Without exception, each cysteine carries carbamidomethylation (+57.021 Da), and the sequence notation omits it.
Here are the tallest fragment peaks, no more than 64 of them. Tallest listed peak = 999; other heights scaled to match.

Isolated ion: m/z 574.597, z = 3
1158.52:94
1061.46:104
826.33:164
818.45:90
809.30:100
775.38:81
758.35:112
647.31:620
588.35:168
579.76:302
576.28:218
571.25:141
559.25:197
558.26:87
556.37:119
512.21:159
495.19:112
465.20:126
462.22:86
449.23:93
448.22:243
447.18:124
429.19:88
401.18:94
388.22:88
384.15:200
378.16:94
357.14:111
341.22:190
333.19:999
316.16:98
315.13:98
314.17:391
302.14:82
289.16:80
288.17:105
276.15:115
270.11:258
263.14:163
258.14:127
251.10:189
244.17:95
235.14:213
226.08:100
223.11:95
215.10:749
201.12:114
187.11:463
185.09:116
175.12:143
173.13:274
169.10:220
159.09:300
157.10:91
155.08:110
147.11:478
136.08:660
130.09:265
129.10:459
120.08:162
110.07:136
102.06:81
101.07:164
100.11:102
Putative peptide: VDVYSPGDNQAQDWK - 99%
PTMs: none | Explained intensity: 71% | Cleavages seen: 9 of 14 | Observed mass: 1720.769 Da
Assigned peaks: 101.07 Q immonium | 129.10 y1-18 | 130.09 y1-17 | 136.08 Y immonium | 147.11 y1 | 155.08 int PG | 157.10 int SP-28 | 159.09 W immonium | 185.09 int SP | 187.11 a2 | 215.10 b2 | 223.11 int YS-28 | 235.14 int VY-28 | 251.10 int YS | 263.14 int VY | 270.11 int PGD | 314.17 b3 | 316.16 y2-17 | 333.19 y2 | 357.14 int SPGD | 378.16 int DVY | 384.15 int PGDN | 448.22 y3 | 465.20 int DVYS | 512.21 int PGDNQ | 558.26 y4-18 | 559.25 y4-17 | 571.25 y10-17^2 | 576.28 y4 | 579.76 y10^2 | 647.31 y5 | 758.35 y6-17 | 1061.46 y9 | 1158.52 y10

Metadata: The biological source of the sample is Homo sapiens. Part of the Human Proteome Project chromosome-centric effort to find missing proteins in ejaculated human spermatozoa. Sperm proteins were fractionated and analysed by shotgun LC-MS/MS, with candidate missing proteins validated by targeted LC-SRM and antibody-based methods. Experimental condition: material: ejaculated spermatozoa. Digested with trypsin. MS/MS fragmentation: HCD.